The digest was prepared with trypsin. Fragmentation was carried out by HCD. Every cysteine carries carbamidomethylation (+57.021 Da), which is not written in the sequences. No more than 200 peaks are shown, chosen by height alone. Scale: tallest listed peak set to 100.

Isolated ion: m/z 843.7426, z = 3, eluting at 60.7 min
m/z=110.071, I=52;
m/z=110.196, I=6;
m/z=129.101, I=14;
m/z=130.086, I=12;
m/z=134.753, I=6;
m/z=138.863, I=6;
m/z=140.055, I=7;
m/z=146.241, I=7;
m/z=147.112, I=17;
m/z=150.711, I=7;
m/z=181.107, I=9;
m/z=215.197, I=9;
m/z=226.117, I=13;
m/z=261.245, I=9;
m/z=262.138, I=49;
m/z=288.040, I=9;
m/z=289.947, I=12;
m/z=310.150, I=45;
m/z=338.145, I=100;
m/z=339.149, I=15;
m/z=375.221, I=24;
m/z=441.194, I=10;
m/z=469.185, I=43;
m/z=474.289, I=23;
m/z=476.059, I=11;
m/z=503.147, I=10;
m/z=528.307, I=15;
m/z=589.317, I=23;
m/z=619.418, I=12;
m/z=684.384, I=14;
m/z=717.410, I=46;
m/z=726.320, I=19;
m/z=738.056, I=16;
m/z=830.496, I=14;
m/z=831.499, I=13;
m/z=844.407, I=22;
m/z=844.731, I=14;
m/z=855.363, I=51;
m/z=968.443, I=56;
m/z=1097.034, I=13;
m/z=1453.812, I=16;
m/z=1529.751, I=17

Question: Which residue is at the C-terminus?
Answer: Lysine [K].

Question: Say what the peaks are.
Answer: 147.112 y1 +K, 262.138 y2 +D, 375.221 y3 +L, 474.289 y4 +V, 589.317 y5 +D, 717.410 y6 +K, 830.496 y7 +I, 338.145 b3 +[+42.0106]-SAH, 469.185 b4 +M, 726.320 b7 +SGL, 855.363 b8 +E, 968.443 b9 +I, 129.101 y1-H2O, 130.086 y1-NH3, 310.150 a3, 110.071 imm. H, 339.149 b3 13C, 831.499 y7 13C

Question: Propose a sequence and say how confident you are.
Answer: [+42.0106]-SAHMSGLEIMDEDQLIKDVLDK [secure, 99%]

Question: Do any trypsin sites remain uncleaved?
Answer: n = 1; after K17.

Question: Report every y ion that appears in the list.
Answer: y1, y2, y3, y4, y5, y6 and y7.

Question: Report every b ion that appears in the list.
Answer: b3, b4, b7, b8 and b9.

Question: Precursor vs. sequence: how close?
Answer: Calculated m/z 843.7452 implies an error of -3.1 ppm.